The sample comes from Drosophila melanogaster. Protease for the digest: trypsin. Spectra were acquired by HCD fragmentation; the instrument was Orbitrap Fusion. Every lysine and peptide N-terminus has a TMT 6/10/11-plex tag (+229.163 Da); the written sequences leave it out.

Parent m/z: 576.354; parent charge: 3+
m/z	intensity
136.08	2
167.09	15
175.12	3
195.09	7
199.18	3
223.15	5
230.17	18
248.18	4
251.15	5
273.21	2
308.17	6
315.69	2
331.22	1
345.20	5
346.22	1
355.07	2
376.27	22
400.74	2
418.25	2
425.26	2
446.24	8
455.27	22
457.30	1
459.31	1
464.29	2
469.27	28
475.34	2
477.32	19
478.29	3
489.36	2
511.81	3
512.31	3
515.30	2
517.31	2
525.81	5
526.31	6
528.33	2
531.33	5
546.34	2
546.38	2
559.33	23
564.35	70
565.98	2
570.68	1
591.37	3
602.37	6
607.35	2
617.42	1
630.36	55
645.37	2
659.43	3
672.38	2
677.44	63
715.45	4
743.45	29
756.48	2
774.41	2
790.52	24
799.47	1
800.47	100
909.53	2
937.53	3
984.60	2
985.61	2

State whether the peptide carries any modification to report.
No reportable modification.

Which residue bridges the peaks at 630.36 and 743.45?
The spacing of 113.09 matches leucine or isoleucine (L/I), whose residue mass is 113.08.

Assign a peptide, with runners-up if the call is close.
DTLAIGHLISTK, confident, 99%

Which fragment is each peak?
167.09 [int GH-CO], 195.09 [int GH], 223.15 [int HL-CO], 230.17 [tag ion], 251.15 [int HL], 308.17 [int IGH], 345.20 [b1], 376.27 [y1], 418.25 [a2], 446.24 [b2], 459.31 [y2-H2O], 464.29 [y6++], 469.27 [b7++], 477.32 [y2], 525.81 [b8++], 526.31 [b8++ isotope], 531.33 [a3], 546.34 [y3-H2O], 559.33 [b3], 564.35 [y3], 570.68 [prec-NH3+++], 602.37 [a4], 630.36 [b4], 659.43 [y4-H2O], 677.44 [y4], 715.45 [a5], 743.45 [b5], 790.52 [y5], 800.47 [b6], 909.53 [a7], 937.53 [b7], 984.60 [y7], 985.61 [y7 isotope]

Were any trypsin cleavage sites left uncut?
No missed sites.

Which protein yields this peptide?
protein-glutamine gamma-glutamyltransferase (Tg, Q9VLU2), residues 477 to 488 (not unique: other genes encoding it, 1).

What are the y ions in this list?
y1, y2, y3, y4, y5, y6 and y7.

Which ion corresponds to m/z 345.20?
What appears at m/z 345.20 is b1, namely the first residue (D), charge 1+.